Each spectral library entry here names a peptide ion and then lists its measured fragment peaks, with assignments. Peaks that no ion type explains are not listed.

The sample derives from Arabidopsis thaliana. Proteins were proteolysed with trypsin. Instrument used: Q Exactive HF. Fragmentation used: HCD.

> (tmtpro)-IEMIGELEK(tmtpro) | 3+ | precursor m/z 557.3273
#1 102.055, int 24 Imm-E
#2 104.053, int 14 Imm-M
#3 159.076, int 5 internal GE-CO
#4 171.113, int 4 internal IG
#5 187.071, int 22 internal GE
#6 215.139, int 14 internal EL-CO
#7 225.124, int 2 internal EL-H2O
#8 226.164, int 3 y1++
#9 243.134, int 6 internal EL
#10 281.679, int 6 y2-H2O++
#11 300.154, int 5 internal IGE
#12 305.214, int 15 intact tag
#13 390.303, int 11 a1+
#14 418.298, int 27 b1+
#15 451.319, int 78 y1+
#16 519.346, int 6 a2+
#17 547.341, int 80 b2+
#18 562.351, int 15 y2-H2O+
#19 580.362, int 63 y2+
#20 650.386, int 13 a3+
#21 660.370, int 4 b3-H2O+
#22 678.380, int 100 b3+
#23 693.445, int 15 y3+
#24 763.467, int 5 a4+
#25 791.464, int 19 b4+
#26 822.489, int 2 y4+
#27 848.485, int 26 b5+
#28 861.506, int 2 y5-H2O+
#29 879.510, int 7 y5+
#30 949.531, int 6 a6+
#31 977.527, int 23 b6+
Conf.: firm

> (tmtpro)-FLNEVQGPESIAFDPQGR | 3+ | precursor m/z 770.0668
#1 101.071, int 8 Imm-Q
#2 102.055, int 12 Imm-E
#3 120.081, int 15 Imm-F
#4 155.081, int 9 internal GP
#5 175.119, int 8 y1+
#6 183.113, int 3 internal SI-H2O
#7 186.087, int 3 internal QG
#8 199.108, int 6 internal PE-CO
#9 201.123, int 4 internal SI
#10 226.118, int 7 internal PQ
#11 227.102, int 14 internal PE
#12 228.134, int 3 internal LN
#13 232.140, int 3 y2+
#14 244.093, int 4 internal NE
#15 266.113, int 3 internal GPE-H2O
#16 284.124, int 5 internal GPE
#17 296.123, int 10 internal PES-H2O
#18 305.214, int 10 intact tag
#19 314.134, int 6 internal PES
#20 424.287, int 4 a1+
#21 439.241, int 4 y4-H2O+
#22 440.223, int 7 y4-NH3+
#23 452.281, int 21 b1+
#24 457.251, int 100 y4+
#25 565.366, int 13 b2+
#26 572.278, int 5 y5+
#27 679.409, int 19 b3+
#28 719.345, int 8 y6+
#29 780.456, int 9 a4+
#30 790.382, int 22 y7+
#31 808.451, int 42 b4+
#32 879.523, int 4 a5+
#33 903.467, int 6 y8+
#34 907.519, int 16 b5+
#35 990.496, int 8 y9+
#36 1035.578, int 10 b6+
#37 1092.597, int 5 b7+
#38 1273.613, int 5 y12+
Conf.: firm